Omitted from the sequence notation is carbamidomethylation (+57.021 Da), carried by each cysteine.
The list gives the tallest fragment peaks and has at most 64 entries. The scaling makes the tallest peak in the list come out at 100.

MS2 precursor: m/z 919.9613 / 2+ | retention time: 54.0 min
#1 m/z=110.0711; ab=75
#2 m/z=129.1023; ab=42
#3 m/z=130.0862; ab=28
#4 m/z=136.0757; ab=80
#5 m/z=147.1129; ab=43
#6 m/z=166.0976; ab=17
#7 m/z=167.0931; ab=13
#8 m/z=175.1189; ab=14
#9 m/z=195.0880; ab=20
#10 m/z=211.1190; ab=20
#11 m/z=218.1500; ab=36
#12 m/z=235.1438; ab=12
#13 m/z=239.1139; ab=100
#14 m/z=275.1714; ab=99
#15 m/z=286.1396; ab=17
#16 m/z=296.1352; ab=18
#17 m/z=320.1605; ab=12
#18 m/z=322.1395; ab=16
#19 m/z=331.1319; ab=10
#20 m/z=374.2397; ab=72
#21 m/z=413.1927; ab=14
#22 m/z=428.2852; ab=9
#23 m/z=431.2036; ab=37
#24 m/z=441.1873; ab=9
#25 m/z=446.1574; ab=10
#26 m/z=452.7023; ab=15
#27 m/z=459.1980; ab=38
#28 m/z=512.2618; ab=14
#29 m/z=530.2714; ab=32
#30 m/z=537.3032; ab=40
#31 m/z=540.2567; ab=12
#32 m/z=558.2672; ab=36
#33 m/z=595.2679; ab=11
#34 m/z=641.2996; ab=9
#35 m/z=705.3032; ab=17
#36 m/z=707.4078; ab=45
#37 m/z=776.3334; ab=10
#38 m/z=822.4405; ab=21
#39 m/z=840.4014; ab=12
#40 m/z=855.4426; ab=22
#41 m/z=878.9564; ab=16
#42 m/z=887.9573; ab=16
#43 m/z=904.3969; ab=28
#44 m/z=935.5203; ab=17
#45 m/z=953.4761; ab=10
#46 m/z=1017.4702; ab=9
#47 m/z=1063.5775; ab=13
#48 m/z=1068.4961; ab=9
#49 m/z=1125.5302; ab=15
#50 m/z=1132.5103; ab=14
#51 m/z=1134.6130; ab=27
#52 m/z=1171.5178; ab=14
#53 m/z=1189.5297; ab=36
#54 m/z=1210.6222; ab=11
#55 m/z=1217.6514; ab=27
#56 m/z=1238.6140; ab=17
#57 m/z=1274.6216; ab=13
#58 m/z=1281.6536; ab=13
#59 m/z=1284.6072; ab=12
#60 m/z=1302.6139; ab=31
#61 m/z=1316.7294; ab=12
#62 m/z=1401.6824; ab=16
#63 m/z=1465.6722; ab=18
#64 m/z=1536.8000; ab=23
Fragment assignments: 239.1139 (b(2)), 275.1714 (y(3)), 136.0757 (Imm-Y), 110.0711 (Imm-H), 374.2397 (y(4)), 707.4078 (y(7)), 147.1129 (y(1)), 129.1023 (y(1)-18), 537.3032 (y(5)), 459.1980 (b(4)), 431.2036 (a(4)), 1189.5297 (b(11)), 218.1500 (y(2)), 558.2672 (b(5)), 530.2714 (a(5)), 1302.6139 (b(12)), 130.0862 (y(1)-17), 904.3969 (b(8)), 1217.6514 (y(12)-64), 1134.6130 (y(11)), 1536.8000 (y(15)-64), 822.4405 (y(8)), 211.1190 (a(2)), 1465.6722 (b(13)), 296.1352 (b(3)), 935.5203 (y(9)), 1238.6140 (b(12)-64), 286.1396 (IDG internal), 705.3032 (b(6)), 322.1395 (TGY internal), 887.9573 (precursor-64^2), 1401.6824 (b(13)-64), 452.7023 (b(8)^2), 1125.5302 (b(11)-64), 1171.5178 (b(11)-18), 1132.5103 (b(10)), 1281.6536 (y(12)), 1274.6216 (a(12)), 1063.5775 (y(10)), 1284.6072 (b(12)-18), 320.1605 (GYV internal), 540.2567 (b(5)-18), 840.4014 (b(8)-64), 595.2679 (b(11)^2), 776.3334 (b(7)), 641.2996 (b(6)-64), 441.1873 (b(4)-18)
Leading candidate: HTGYVM(ox)AQIDGLYVGAK
P(correct): 99%
Modified residues: oxidation on M6; Monoisotopic mass: 1837.9033 Da; Precursor error: +2.6 ppm; Bonds covered: 15 of 16; Organism: Homo sapiens; Observed mass: 1837.908 Da

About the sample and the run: This sample is of Homo sapiens origin. Sample conditions: clinical group: histologically normal; time: adult; material: B cells; extract: SDS-PAGE gel protein fractionation; method: gel fractionation, LTQ Orbitrap Elite; fraction: 20. Peptides were produced with trypsin as the protease. MS/MS fragmentation: HCD.